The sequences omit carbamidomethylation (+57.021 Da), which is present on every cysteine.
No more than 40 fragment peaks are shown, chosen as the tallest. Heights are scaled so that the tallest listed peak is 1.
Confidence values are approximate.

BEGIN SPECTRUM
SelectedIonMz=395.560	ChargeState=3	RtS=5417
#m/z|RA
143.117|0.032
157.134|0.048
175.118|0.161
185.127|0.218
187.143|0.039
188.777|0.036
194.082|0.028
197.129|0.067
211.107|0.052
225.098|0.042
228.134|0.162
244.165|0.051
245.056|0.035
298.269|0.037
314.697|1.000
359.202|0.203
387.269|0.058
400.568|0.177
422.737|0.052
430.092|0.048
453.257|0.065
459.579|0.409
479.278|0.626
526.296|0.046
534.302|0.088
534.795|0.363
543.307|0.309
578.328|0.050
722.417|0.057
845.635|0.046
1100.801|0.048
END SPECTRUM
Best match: VQLTDIRPSR - highly likely
Modified residues: none; Chemical formula: C50H89N17O16; Matched intensity: 65%; Bond coverage: 6 of 9; Protein: Anosmin-1 (ANOS1, P23352); Location: 248-257; Species: Homo sapiens; Order not shown by the fragments: T4-D5, I6-R7, P8-S9
What each peak is: 314.697: y5²⁺; 479.278: y8²⁺; 534.795: y9-NH3²⁺; 543.307: y9²⁺; 359.202: y3; 228.134: b2; 175.118: y1; 534.302: y9-H2O²⁺; 422.737: y7²⁺; 211.107: b2-NH3

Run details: Derived from Homo sapiens. Experimental condition: strain: U2OS; material: whole cell lysate; method: SILAC (light vs heavy arginine), Q Exactive Top10 DDA. Cleavage enzyme: trypsin. Fragmented using HCD.